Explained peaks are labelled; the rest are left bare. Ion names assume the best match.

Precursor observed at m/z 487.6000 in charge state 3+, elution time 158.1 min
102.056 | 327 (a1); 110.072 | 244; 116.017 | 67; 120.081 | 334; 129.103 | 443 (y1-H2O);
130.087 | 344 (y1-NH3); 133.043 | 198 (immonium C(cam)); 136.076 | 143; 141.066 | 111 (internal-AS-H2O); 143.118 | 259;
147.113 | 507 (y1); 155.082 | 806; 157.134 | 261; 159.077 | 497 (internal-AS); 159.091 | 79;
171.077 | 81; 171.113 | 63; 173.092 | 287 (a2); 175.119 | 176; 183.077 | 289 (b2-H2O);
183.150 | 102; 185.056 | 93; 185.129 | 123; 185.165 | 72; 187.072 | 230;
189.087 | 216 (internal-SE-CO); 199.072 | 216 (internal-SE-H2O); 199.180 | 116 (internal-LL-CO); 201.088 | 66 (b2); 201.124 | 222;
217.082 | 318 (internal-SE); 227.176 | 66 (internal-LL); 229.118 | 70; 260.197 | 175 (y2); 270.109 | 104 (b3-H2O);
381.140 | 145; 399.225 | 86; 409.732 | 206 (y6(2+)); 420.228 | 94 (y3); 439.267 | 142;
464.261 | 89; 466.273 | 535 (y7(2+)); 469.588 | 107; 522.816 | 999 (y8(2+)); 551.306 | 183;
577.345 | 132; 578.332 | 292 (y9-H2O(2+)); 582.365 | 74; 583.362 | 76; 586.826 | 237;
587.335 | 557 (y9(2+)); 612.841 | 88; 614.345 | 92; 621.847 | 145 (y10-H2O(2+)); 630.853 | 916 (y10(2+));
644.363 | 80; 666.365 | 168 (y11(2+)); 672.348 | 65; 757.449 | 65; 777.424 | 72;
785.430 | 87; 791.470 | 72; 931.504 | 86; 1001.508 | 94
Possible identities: {"EASELLRELC[Carbamidomethyl]IK": "almost certain"}
Calculated mass: 1459.7705 Da | Explained intensity: 60% | Cleavages seen: 9 of 11 | Protein's organism: Homo sapiens | Stretches of unproven order: R7-L9

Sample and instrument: The biological material was derived from Homo sapiens. Sample conditions: material: cells; extract: HLA class I bound peptides (immunoprecipitation); fraction: SCX fraction 2. MS/MS fragmentation: HCD.